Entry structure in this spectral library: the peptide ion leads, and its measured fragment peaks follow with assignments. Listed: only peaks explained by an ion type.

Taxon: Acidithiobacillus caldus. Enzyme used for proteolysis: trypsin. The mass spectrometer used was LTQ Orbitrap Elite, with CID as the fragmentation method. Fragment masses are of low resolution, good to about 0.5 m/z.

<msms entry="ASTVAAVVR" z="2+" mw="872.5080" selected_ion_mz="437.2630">
<moz>242.20 260.25 274.22 341.27 349.29 373.25 412.30 428.26 444.36 501.27 515.39 582.41 600.35 614.47 715.55</moz>
<h>88 110 68 115 958 120 81 1000 225 78 481 78 67 174 122</h>
<ion>"b3-H2O" "b3" "y2" "b4-H2O" "y7-H2O^2" "y3" "b5-H2O" "p-H2O^2" "y4" "b6" "y5" "b7-H2O" "b7" "y6" "y7"</ion>
</msms>
Posterior probability: 0.99

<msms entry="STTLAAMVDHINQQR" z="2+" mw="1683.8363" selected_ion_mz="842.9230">
<moz>527.34 545.40 570.81 606.61 641.75 658.38 676.27 698.50 795.41 796.28 799.42 834.00 910.45 911.62 1009.72 1010.64 1027.51 1140.56 1141.56 1211.75 1212.78 1282.72 1510.86</moz>
<h>114 511 157 175 301 364 113 246 736 113 321 1000 677 143 566 132 242 759 204 460 101 264 142</h>
<ion>"b6-H2O or y4-H2O" "y4 or b6" "y9^2 or b11^2" "y10^2" "y11^2" "y5" "b7" "y12^2" "y6" "y6 isotope" "y14^2" "p-H2O^2" "y7" "y7 isotope" "y8" "y8 isotope" "b10" "y9" "y9 isotope" "y10" "y10 isotope" "y11" "b14"</ion>
</msms>
Posterior probability: 0.90

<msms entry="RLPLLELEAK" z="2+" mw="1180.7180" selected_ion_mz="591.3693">
<moz>200.21 218.12 460.31 480.51 722.54 723.56 835.62 964.66 965.61 1035.74 1036.66</moz>
<h>128 271 208 116 509 228 262 1000 532 300 194</h>
<ion>"y2-H2O" "y2" "y4" "b4" "b6" "b6 isotope" "b7" "b8" "b8 isotope" "b9" "b9 isotope"</ion>
</msms>
Posterior probability: 0.99

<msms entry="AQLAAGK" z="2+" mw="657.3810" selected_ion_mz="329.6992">
<moz>183.05 200.05 204.10 275.16 285.28 294.22 313.10 346.20 384.23 455.27 459.33 460.31</moz>
<h>165 385 22 39 25 65 178 205 24 12 1000 93</h>
<ion>"b2-NH3" "b2" "y2" "y3" "a3" "y6^2" "b3" "y4" "b4" "b5" "y5" "y5 isotope"</ion>
</msms>
Posterior probability: 0.99

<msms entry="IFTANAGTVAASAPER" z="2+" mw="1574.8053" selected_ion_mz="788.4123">
<moz>401.21 472.24 530.23 547.39 559.31 560.30 600.34 601.30 618.34 630.36 658.32 701.41 702.40 732.04 758.45 759.46 779.45 800.49 857.48 875.45 901.46 902.46 928.54 940.50 946.47 958.54 959.52 999.54 1017.57 1029.57 1030.74 1086.55 1104.54 1143.60 1144.74 1157.63 1175.62 1176.81 1214.68 1315.70</moz>
<h>646 548 113 70 631 92 149 199 213 566 202 1000 146 96 126 182 848 361 203 116 237 137 134 129 97 843 219 160 162 332 89 178 113 304 76 276 182 72 96 132</h>
<ion>"y3" "y4" "b5-NH3" "b5" "y5" "y5 isotope" "b6-H2O" "b6-NH3" "b6" "y6" "b7-NH3" "y7" "y7 isotope" "y15^2" "b8-H2O" "b8-NH3" "p-H2O^2" "y8" "b9-H2O" "b9" "y9" "y9 isotope" "b10-H2O" "y10-H2O" "b10" "y10" "y10 isotope" "b11-H2O" "b11" "y11" "y11 isotope" "b12-H2O" "b12" "y12" "y12 isotope" "b13-H2O" "b13" "b13 isotope" "y13" "y14"</ion>
</msms>
Posterior probability: 0.99

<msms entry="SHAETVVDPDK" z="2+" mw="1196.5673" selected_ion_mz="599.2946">
<moz>225.04 296.11 359.19 360.22 425.19 474.24 526.22 555.84 590.29 625.29 724.41 725.41 773.42 774.41 839.43 840.41 902.51 903.50 973.54 974.56</moz>
<h>393 141 767 96 135 146 53 217 325 188 171 53 206 55 689 249 255 111 1000 330</h>
<ion>"b2" "b3" "y3" "y3 isotope" "b4" "y4" "b5" "y10^2" "p-H2O^2" "b6" "b7" "b7 isotope" "y7" "y7 isotope" "b8" "b8 isotope" "y8" "y8 isotope" "y9" "y9 isotope"</ion>
</msms>
Posterior probability: 0.99